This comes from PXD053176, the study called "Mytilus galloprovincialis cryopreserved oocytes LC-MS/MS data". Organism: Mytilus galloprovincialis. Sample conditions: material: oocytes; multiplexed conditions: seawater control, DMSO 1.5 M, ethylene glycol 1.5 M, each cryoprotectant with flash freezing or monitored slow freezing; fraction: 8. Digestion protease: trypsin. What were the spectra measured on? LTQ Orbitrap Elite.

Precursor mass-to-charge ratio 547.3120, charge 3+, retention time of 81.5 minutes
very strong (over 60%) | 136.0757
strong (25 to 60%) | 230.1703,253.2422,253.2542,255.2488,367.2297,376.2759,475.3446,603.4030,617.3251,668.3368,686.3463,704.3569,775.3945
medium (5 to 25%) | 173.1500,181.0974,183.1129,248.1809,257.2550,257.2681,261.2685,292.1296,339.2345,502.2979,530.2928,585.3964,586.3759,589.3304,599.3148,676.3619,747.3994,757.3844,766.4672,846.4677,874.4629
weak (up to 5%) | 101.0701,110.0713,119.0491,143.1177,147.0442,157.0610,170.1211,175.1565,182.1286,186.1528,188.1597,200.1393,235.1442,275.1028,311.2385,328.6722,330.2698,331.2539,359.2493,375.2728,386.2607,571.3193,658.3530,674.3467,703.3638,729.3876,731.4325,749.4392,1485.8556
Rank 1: (tmt)-HYSSAVYQVK(tmt) (confident)
Modified residues: a TMT 6/10/11-plex tag on the N-terminus and a TMT 6/10/11-plex tag on K10 | Matched intensity: 72% | Source protein: Vitellogenin (MGAL_10B083961, A0A8B6F3S5) | Protein positions: 1694-1703 | Species: Mytilus galloprovincialis | Peptide ends: one end was not made by the enzyme
Assigned peaks:
* 136.0757 = imm(Y)
* 376.2759 = y1
* 704.3569 = b4
* 686.3463 = b4-H2O
* 775.3945 = b5
* 475.3446 = y2
* 367.2297 = b1
* 230.1703 = whole tag
* 617.3251 = b3
* 603.4030 = y3
* 586.3759 = y3-NH3
* 530.2928 = b2
* 747.3994 = a5
* 757.3844 = b5-H2O
* 599.3148 = b3-H2O
* 766.4672 = y4
* 676.3619 = a4
* 874.4629 = b6
* 339.2345 = a1
* 585.3964 = y3-H2O
* 292.1296 = int. YQ
* 502.2979 = a2
* 846.4677 = a6
* 589.3304 = a3
* 101.0701 = imm(Q)
* 110.0713 = imm(H)
* 749.4392 = y4-NH3
* 359.2493 = y1-NH3